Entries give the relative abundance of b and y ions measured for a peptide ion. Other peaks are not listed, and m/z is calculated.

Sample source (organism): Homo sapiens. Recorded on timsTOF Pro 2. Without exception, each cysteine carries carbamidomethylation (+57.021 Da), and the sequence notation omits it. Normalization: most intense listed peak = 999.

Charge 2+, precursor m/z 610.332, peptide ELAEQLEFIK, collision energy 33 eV
243.134 424 b2
314.171 688 b3
407.265 198 y3
443.214 462 b4
536.308 462 y4
571.272 415 b5
649.392 999 y5
777.451 650 y6
906.493 94 y7
977.530 500 y8
1090.614 754 y9

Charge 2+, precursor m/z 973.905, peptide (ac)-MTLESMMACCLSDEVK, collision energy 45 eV
246.181 708 y2
388.190 999 b3
490.251 104 y4
577.283 135 y5
690.367 291 y6
735.305 323 b6
866.346 562 b7
1081.465 500 y9
1212.506 520 y10
1343.546 114 y11

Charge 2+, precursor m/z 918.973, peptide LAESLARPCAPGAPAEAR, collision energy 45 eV
246.156 999 y2
514.287 428 b5
543.289 999 y5
585.324 159 b6
671.347 729 y7
741.425 365 b7
998.509 777 b9
1096.520 745 y11
1223.620 444 b12
1294.657 555 b13

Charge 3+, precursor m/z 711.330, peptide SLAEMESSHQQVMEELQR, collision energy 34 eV
201.123 999 b2
272.160 773 b3
401.203 700 b4
416.262 278 y3
532.244 494 b5
545.304 453 y4
614.767 237 b11²⁺
649.320 618 y10²⁺
664.301 886 b12²⁺
674.347 319 y5
736.352 422 y12²⁺
800.873 690 y13²⁺
805.387 525 y6
866.393 958 y14²⁺
904.456 422 y7
930.914 103 y15²⁺
966.433 721 y16²⁺
1160.573 381 y9
1228.526 494 b11
1297.632 227 y10
1327.595 412 b12

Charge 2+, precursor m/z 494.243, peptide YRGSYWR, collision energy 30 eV
320.172 147 b2
361.198 382 y2
464.225 595 b4
524.262 470 y3
611.294 948 y4
627.289 713 b5
668.315 999 y5
813.368 353 b6

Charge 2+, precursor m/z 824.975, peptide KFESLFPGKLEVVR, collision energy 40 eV
373.256 101 y3
405.213 999 b3
605.329 92 b5
615.382 110 y5
752.398 92 b6
897.552 92 y8

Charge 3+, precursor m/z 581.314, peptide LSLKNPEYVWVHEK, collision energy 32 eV
276.155 303 y2
391.724 860 b7²⁺
413.214 594 y3
442.302 126 b4
512.283 329 y4
556.345 569 b5
653.398 999 b6
698.362 936 y5
782.441 480 b7
797.430 911 y6
798.414 278 b13²⁺
945.504 303 b8
960.494 316 y7
1044.572 139 b9
1186.589 139 y9
1300.632 316 y10

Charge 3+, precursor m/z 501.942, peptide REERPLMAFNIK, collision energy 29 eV
260.197 130 y2
286.151 213 b2
374.240 115 y3
391.219 158 b6²⁺
415.194 91 b3
492.258 825 b8²⁺
521.308 146 y4
565.792 391 b9²⁺
571.295 158 b4
592.345 150 y5
609.837 39 y10²⁺
622.814 999 b10²⁺
674.358 83 y11²⁺
679.356 43 b11²⁺
723.386 269 y6
983.509 265 b8
1130.578 288 b9
1244.620 39 b10

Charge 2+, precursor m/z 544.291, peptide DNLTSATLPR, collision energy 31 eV
272.172 514 y2
343.161 913 b3
385.256 671 y3
444.209 657 b4
486.303 728 y4
557.341 685 y5
644.373 999 y6
745.420 614 y7
858.504 714 y8
913.463 599 b9

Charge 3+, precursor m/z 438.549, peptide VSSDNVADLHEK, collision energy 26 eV
207.111 601 y3²⁺
276.155 459 y2
356.685 452 y6²⁺
413.214 385 y3
503.210 317 b5
526.298 257 y4
584.267 189 b11²⁺
602.278 452 b6
607.786 425 y11²⁺
641.325 324 y5
712.362 999 y6
811.431 344 y7
925.474 398 y8

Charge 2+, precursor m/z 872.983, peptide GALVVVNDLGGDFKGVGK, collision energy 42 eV
242.150 242 b3
341.218 631 b4
360.224 725 y4
440.287 999 b5
488.319 473 y5
539.355 515 b6
635.388 768 y6
653.398 273 b7
768.425 105 b8
807.436 116 y8
864.457 315 y9
881.509 231 b9
977.541 515 y10
1092.568 452 y11
1206.611 631 y12
1305.680 463 y13
1385.742 105 b14
1404.748 116 y14

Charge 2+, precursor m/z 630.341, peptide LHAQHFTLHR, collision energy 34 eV
251.150 999 b2
312.178 388 y2
322.187 505 b3
425.262 282 y3
450.246 635 b4
526.310 705 y4
673.378 470 y5
734.373 282 b6
810.437 118 y6
938.495 540 y7
1009.533 658 y8
1085.564 717 b9
1146.592 247 y9

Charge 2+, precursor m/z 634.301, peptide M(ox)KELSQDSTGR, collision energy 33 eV
276.138 679 b2
405.180 653 b3
420.220 653 y4
518.264 480 b4
535.247 400 y5
663.306 386 y6
750.338 999 y7
863.422 360 y8
992.464 786 y9
1120.559 559 y10